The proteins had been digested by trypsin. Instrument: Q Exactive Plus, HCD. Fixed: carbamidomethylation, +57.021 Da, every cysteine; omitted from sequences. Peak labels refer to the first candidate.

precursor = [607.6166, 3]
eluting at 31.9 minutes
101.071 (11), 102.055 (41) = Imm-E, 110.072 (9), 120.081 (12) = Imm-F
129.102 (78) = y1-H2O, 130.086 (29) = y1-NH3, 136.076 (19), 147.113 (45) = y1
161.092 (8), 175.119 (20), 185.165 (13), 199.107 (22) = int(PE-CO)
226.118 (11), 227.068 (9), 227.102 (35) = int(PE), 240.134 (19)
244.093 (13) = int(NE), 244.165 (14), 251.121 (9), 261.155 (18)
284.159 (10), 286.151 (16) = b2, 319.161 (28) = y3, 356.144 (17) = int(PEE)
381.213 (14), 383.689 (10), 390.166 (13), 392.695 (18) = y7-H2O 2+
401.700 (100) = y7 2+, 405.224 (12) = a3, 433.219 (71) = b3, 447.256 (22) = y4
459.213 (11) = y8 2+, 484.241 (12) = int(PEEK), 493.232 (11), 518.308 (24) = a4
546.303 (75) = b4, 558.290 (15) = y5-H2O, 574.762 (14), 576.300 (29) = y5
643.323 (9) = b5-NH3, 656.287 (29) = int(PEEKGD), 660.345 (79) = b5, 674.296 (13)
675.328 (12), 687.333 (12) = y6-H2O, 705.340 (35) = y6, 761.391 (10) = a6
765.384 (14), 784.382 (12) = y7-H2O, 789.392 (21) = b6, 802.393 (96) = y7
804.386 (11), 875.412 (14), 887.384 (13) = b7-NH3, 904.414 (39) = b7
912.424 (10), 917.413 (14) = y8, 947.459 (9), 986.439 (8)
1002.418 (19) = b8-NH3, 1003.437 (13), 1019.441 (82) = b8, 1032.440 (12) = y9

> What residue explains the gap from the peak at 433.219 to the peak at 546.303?
It works out to 113.084, which fits leucine or isoleucine (L/I) (residue mass 113.084).

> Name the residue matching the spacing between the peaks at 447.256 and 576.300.
The gap is 129.044, which matches glutamate (E), residue mass 129.043.

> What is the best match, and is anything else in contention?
{"REFLNEDDPEEKGDK": "99%"}